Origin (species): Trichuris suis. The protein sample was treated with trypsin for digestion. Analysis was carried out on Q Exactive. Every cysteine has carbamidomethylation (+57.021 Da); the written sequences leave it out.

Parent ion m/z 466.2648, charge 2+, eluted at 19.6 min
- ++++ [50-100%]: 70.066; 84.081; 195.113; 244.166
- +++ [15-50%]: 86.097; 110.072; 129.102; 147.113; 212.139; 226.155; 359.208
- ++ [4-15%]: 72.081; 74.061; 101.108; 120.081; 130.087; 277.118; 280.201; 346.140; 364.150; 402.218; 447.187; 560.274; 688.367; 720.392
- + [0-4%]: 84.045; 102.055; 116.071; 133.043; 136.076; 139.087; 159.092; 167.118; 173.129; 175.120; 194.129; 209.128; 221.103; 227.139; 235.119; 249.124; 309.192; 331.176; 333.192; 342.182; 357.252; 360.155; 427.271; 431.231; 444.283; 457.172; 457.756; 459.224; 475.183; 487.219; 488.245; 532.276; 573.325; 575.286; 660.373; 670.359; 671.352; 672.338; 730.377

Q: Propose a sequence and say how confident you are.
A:
#1 KSTNGSLPK	99%

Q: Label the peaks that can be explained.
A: immonium P (70.066); immonium T (74.061); immonium K-NH3 (84.081); immonium L/I (86.097); a1 (101.108); y1-H2O (129.102); y1-NH3 (130.087); y1 (147.113); y2-H2O (226.155); y2-NH3 (227.139); y2 (244.166); y3 (357.252); internal-STNG (360.155); y8^2 (402.218); b4 (431.231); y4 (444.283); precursor-NH3^2 (457.756); b5 (488.245); b6 (575.286); a7 (660.373); b7-H2O (670.359); b7 (688.367)